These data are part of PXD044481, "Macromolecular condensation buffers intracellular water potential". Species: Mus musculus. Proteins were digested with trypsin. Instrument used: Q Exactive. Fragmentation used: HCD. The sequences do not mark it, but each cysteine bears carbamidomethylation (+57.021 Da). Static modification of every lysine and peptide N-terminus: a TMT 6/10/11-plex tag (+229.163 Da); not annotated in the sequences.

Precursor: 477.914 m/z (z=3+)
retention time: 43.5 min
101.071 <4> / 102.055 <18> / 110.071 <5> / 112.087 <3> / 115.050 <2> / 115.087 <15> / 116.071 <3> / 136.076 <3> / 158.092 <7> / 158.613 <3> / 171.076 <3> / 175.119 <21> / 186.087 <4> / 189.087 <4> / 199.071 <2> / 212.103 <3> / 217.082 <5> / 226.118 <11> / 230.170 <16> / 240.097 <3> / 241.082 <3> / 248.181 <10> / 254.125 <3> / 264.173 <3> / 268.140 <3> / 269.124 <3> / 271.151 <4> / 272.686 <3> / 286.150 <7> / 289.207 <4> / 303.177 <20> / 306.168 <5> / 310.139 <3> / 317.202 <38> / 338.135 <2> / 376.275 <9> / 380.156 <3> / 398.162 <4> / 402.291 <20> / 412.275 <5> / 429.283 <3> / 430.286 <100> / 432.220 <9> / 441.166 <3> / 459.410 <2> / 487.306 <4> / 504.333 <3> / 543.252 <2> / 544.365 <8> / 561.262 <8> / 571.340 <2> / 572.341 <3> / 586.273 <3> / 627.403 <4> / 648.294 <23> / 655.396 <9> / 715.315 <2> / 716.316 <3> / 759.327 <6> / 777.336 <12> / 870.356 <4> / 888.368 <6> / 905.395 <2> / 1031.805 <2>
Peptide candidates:
* SLPQESEEQR, probability 99%
Modifications: only the fixed ones
Elemental formula: C56[13C]4H99N16[15N]O23
Explained intensity: 72%
Bond coverage: 9 of 9
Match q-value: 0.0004
Taxon: Mus musculus
Ion assignments: imm(Q) 101.071; imm(E) 102.055; imm(R-NH3) 112.087; y1-NH3 158.092; y1 175.119; int ES-CO 189.087; int ES-H2O 199.071; int ES 217.082; int PQ 226.118; tag ion 230.170; y2-NH3 286.150; a1 289.207; y2 303.177; b1 317.202; a2 402.291; b2-H2O 412.275; b2 430.286; y3 432.220; y4-H2O 543.252; y4 561.262; a4 627.403; y5 648.294; b4 655.396; y6-H2O 759.327; y6 777.336; y7-NH3 888.368; y7 905.395